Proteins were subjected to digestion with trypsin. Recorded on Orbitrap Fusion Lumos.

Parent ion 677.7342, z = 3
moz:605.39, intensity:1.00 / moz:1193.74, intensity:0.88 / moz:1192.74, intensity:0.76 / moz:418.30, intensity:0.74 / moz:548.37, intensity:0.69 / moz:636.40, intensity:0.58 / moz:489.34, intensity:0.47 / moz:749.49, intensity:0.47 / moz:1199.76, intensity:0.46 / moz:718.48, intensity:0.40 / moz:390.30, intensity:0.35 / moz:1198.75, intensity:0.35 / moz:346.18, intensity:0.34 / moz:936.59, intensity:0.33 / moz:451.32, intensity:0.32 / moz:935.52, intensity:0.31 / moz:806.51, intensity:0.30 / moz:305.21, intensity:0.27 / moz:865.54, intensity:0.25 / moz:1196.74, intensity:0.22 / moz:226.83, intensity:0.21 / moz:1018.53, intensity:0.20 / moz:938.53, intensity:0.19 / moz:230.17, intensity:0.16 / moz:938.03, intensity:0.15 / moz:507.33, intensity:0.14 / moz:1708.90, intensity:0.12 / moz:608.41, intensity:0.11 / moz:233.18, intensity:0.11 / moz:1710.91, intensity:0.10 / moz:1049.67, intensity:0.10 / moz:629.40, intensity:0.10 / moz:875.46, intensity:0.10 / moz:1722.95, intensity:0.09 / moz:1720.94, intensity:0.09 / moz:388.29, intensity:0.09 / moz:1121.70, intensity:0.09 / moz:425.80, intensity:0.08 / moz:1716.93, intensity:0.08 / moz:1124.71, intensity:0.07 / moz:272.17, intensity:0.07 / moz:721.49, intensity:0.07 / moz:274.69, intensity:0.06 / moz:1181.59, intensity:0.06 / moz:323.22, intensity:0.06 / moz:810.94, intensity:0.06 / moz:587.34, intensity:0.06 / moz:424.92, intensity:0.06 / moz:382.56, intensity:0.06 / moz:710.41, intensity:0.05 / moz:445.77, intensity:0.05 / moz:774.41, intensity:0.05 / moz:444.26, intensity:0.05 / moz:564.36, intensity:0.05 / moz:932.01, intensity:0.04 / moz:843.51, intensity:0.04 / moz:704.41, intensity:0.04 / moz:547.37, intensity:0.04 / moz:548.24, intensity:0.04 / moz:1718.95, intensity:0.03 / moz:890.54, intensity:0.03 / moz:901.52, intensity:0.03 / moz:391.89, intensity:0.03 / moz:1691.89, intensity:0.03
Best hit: (tmtpro)-IK(tmtpro)YPFLLSN(deam)GNR 0.98
Mods: a TMTpro tag on the N-terminus, a TMTpro tag on K2 and deamidation on N9
Molecular formula: C82[13C]14H153N19[15N]4O24
Intensity explained: 18%
Cleavages seen: 6 of 11
Observed mass: 2030.181 Da
Residues the ladder does not order: P4-F5, S8-N9, G10-R12
Explained peaks: 305.21: intact tag, 346.18: y3, 390.30: a1, 418.30: b1, 425.80: b2²⁺, 507.33: b3²⁺, 548.24: y5, 629.40: b5²⁺, 774.41: y7, 843.51: b9²⁺, 1018.53: y9, 1181.59: y10